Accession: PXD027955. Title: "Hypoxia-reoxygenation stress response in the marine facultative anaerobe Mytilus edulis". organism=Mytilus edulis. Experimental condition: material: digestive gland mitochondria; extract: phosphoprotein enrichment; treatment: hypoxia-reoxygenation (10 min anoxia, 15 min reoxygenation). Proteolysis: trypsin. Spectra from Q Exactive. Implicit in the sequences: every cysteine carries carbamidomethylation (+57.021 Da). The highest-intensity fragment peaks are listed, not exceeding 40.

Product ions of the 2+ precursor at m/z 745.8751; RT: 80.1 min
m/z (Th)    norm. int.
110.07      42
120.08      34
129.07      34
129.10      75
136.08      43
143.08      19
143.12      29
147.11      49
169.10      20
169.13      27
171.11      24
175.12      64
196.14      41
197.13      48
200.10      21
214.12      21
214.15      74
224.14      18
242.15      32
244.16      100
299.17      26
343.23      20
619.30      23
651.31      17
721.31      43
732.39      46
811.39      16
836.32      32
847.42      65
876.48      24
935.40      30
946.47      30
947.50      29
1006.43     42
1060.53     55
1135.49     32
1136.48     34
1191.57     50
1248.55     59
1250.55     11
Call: GGVSGDAAGESLFVPK, probability 0.90
Share of listed intensity explained: 21% | Bond coverage: 5 of 15 | Neutral mass: 1489.736 Da | Order not fixed by the main ion series: G1-V3, S4-A8, G9-F13
Fragment assignments: 120.08: imm(F), 129.10: y1-18, 147.11: y1, 214.12: b3, 244.16: y2, 343.23: y3, 876.48: y8
Further peaks fit a co-eluting peptide: VAQMNVDLSVEER, charge 2, m/z 745.37; its peaks: 171.11: b2, 175.12: y1, 299.17: b3, 619.30: y5, 847.42: y7, 946.47: y8